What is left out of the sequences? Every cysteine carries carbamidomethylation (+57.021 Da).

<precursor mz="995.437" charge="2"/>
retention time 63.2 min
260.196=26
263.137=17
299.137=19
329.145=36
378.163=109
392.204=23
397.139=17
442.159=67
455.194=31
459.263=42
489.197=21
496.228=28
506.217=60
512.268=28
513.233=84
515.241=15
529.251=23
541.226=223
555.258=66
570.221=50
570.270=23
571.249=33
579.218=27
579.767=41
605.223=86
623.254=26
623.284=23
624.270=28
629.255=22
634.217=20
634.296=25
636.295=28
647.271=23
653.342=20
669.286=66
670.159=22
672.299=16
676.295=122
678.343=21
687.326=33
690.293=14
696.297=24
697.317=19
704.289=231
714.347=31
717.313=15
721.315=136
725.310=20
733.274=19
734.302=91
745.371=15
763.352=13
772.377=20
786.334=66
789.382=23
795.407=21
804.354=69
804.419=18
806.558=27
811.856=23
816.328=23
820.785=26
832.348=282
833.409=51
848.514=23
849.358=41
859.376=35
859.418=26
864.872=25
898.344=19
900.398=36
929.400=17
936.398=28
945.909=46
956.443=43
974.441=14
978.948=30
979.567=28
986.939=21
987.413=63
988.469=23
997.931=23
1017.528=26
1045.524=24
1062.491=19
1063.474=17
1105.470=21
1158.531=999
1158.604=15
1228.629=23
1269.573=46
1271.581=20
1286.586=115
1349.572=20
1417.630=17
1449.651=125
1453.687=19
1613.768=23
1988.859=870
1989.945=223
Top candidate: VYDYYQPSDAFETTYK, 0.99
Modifications: none
Molecular formula: C93H124N18O31
Theoretical neutral mass: 1988.8680 Da
Intensity explained: 48%
Cleavages seen: 11 of 15
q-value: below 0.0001
Fragment ions: [(263.137, "b2"), (378.163, "b3"), (442.159, "internal-YDY"), (455.194, "internal-YYQ"), (512.268, "y4"), (513.233, "a4"), (541.226, "b4"), (570.221, "internal-DYYQ"), (571.249, "y10-NH3++"), (579.767, "y10++"), (605.223, "internal-YDYY"), (676.295, "a5"), (704.289, "b5"), (804.354, "a6"), (832.348, "b6"), (859.418, "y7"), (929.400, "b7"), (945.909, "y15++"), (956.443, "y8-H2O"), (974.441, "y8"), (986.939, "precursor-NH3++"), (1158.531, "y10"), (1269.573, "y11-NH3"), (1286.586, "y11"), (1349.572, "b11"), (1449.651, "y12")]

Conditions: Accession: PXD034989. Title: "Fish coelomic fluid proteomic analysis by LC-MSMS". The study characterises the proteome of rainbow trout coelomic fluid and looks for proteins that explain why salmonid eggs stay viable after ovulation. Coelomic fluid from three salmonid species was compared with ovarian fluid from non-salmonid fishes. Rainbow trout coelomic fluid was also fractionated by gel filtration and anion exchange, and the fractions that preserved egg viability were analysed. Digestion: trypsin. MS/MS acquired on timsTOF Pro.